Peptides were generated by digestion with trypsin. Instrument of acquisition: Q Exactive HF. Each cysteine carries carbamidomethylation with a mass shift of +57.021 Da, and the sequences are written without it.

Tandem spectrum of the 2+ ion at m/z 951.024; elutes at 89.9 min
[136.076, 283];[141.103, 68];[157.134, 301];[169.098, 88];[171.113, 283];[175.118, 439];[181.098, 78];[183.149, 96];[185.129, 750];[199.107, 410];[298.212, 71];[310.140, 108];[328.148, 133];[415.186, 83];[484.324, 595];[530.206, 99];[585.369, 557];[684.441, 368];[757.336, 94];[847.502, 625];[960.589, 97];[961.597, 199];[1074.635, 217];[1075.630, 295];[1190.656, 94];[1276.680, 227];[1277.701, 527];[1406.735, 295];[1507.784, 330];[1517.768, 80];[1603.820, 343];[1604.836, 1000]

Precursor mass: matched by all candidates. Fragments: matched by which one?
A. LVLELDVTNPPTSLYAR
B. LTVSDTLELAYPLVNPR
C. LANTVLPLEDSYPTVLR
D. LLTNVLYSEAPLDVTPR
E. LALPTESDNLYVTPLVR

It's E: LALPTESDNLYVTPLVR. Looking at matched b and y ions, we get 1 for A, 1 for B, 3 for C, 1 for D and 11 for E.

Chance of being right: 0.99
Ion assignments:
| m/z | ion |
|---|---|
| 185.129 | b2 |
| 847.502 | y7 |
| 484.324 | y4 |
| 585.369 | y5 |
| 175.118 | y1 |
| 199.107 | int PT |
| 684.441 | y6 |
| 1603.820 | y14 |
| 157.134 | a2 |
| 171.113 | int PT-CO |
| 136.076 | imm(Y) |
| 1276.680 | y11 |
| 1074.635 | y9 |
| 328.148 | int PTE |
| 310.140 | int PTE-H2O |
| 530.206 | int PTESD |
| 960.589 | y8 |
| 181.098 | int PT-H2O |
| 298.212 | b3 |